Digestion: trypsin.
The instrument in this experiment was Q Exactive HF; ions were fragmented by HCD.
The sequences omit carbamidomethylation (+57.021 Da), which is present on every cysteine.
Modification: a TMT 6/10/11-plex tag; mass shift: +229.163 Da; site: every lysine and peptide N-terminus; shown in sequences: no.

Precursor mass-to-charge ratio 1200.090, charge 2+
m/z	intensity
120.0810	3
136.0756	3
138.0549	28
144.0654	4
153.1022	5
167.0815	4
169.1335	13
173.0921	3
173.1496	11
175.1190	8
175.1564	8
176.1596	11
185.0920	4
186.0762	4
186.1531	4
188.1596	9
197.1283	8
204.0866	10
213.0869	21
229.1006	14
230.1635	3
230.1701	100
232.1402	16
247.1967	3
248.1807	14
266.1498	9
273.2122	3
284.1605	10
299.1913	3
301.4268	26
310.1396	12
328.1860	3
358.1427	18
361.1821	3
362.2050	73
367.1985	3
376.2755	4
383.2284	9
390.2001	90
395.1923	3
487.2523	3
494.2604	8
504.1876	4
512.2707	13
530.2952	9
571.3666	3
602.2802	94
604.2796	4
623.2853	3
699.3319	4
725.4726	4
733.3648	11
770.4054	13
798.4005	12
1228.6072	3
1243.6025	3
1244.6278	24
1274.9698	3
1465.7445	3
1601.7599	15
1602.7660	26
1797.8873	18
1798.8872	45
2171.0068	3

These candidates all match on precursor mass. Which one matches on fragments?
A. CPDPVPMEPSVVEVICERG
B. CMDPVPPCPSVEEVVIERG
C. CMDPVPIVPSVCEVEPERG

Chosen: A (CPDPVPMEPSVVEVICERG).

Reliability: confident, 99%
Peak labels: tag ion (230.1701); b3 (602.2802); b1 (390.2001); a1 (362.2050); y14 isotope (1602.7660); y11 (1244.6278); internal PD (213.0869); internal PME (358.1427); y16 (1797.8873); y2 (232.1402); y14 (1601.7599); internal PM (229.1006); internal PSVVE (512.2707); internal PV-28 (169.1335); a5 (770.4054); internal PDP (310.1396); b5 (798.4005); y6 (733.3648); internal PSV (284.1605); internal PSVV (383.2284); internal PSV-18 (266.1498); internal PV (197.1283); internal PS-18 (167.0815); internal PS (185.0920); b4 (699.3319); y4-17 (504.1876); y3 (361.1821); b2 (487.2523); internal VVE (328.1860)